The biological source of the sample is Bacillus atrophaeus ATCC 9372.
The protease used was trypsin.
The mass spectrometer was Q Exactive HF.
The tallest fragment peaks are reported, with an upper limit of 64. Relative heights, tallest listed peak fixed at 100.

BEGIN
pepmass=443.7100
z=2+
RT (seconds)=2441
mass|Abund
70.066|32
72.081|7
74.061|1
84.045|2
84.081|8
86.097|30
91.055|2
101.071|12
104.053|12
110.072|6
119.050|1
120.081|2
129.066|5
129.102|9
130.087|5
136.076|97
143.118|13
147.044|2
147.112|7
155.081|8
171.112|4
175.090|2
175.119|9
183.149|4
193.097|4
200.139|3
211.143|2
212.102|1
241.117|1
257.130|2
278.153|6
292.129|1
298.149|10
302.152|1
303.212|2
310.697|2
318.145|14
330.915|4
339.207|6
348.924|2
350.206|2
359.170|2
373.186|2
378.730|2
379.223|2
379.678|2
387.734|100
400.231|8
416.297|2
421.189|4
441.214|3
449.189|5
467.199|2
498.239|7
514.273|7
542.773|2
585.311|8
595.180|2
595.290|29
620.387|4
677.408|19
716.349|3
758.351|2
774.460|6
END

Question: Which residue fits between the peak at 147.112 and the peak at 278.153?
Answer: It works out to 131.041, which fits methionine (M) (residue mass 131.040).

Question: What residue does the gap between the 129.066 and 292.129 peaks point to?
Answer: The separation is 163.063, consistent with tyrosine (Y) at residue mass 163.063.

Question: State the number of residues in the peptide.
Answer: A total of 8 residues.

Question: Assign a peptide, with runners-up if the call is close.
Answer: GAYPGYMK
Confidence: confident, 99%

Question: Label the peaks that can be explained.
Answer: immonium Y = 136.076 | immonium P = 70.066 | y5 = 595.290 | internal-YPG = 318.145 | immonium M = 104.053 | a2 = 101.071 | y5^2 = 298.149 | y1-18 = 129.102 | internal-PG = 155.081 | immonium K-17 = 84.081 | y4 = 498.239 | y1 = 147.112 | y2 = 278.153 | b2 = 129.066 | y1-17 = 130.087 | y3 = 441.214 | y6^2 = 379.678 | y6 = 758.351 | b3 = 292.129
Likely interfering peptide: GLMANPAGR, 2+, precursor 443.73. Ions: b2 = 171.112 | y1 = 175.119 | b3 = 302.152 | y4 = 400.231 | y5 = 514.273 | y6 = 585.311 | y7 = 716.349